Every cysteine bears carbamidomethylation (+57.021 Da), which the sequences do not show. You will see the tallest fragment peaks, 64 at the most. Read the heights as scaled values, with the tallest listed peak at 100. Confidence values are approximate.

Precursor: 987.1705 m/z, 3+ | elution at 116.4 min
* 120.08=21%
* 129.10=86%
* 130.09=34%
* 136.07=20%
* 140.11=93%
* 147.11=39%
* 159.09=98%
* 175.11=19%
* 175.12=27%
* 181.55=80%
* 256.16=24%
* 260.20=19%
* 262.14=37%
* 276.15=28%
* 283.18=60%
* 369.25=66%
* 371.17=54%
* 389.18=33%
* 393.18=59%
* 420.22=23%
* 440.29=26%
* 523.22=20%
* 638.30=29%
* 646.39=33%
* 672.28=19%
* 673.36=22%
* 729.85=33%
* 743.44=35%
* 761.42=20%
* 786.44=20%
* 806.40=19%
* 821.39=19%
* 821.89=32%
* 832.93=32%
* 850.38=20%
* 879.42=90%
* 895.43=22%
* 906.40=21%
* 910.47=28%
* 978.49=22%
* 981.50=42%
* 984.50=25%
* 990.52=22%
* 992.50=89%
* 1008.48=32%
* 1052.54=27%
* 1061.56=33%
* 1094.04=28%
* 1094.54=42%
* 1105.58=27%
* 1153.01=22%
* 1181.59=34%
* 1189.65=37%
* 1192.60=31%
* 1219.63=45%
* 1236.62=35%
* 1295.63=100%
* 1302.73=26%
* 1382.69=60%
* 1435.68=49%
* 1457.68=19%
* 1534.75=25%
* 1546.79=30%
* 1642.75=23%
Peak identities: 147.11: y(1) +K, 262.14: y(2) +D, 393.18: y(3) +M, 879.42: y(8), 992.50: y(9) +L, 1105.58: y(10) +I, 1219.63: y(11) +N, 1382.69: y(12) +Y, 832.93: y(15)++ +PGK, 1094.04: y(20)++, 1236.62: y(22)++ +TK(+56.03), 389.18: b(3) +TTW, 910.47: b(7), 981.50: b(8) +A, 1052.54: b(9) +A, 1181.59: b(10) +E, 1295.63: b(11) +N, 984.50: b(17)++, 129.10: y(1)-H2O, 130.09: y(1)-NH3, 371.17: b(3)-H2O, 175.11: a(2), 283.18: int. PGK, 673.36: int. PGKYNI, 136.07: imm(Y), 159.09: imm(W), 1094.54: y(20)++ isotope
Sequences that fit:
1) TTWVTK(+56.03)HAAENPGKYNILGTNTIMDK	90%
Formula: C131H207N35O41S | Theoretical neutral mass: 2958.4909 Da | Intensity explained: 53% | Protein's organism: Homo sapiens

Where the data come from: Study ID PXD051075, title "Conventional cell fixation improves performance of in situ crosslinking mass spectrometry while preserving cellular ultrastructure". Species listed for the study: Escherichia coli and Homo sapiens. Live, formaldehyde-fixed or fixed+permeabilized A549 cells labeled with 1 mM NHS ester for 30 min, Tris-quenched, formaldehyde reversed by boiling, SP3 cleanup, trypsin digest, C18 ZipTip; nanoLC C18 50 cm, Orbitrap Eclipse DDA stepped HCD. Sample conditions: strain: A549; material: cells; treatment: no fixation; dose: 1 mM labeling reagent; time: 30 min labeling; medium: Ham's F-12K with 10% FBS. Protease used: trypsin. Tandem mass spectra were obtained on Orbitrap Eclipse by means of HCD fragmentation.